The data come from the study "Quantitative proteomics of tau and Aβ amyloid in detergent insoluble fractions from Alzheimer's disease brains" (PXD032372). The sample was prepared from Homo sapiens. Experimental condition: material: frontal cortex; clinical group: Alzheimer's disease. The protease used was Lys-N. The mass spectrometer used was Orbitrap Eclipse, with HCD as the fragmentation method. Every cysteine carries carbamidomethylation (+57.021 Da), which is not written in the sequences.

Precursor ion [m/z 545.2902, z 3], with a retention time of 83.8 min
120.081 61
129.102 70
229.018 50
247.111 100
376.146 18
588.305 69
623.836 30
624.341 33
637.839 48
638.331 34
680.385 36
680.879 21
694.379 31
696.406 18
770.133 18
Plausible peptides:
1. KNFNICLERVIPM: high
PTMs: only the fixed ones | Elemental formula: C72H120N20O19S2 | Monoisotopic mass: 1632.8480 Da | Matched intensity: 48% | Backbone bonds with an ion: 3 of 12 | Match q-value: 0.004 | Taxon: Homo sapiens | Measured neutral mass: 1632.849 Da
Fragment assignments:
120.081 61 Imm-F
129.102 70 none
229.018 50 none
247.111 100 y_2
376.146 18 none
588.305 69 b_9++
623.836 30 none
624.341 33 none
637.839 48 b_10++
638.331 34 none
680.385 36 none
680.879 21 none
694.379 31 b_11++
696.406 18 none
770.133 18 none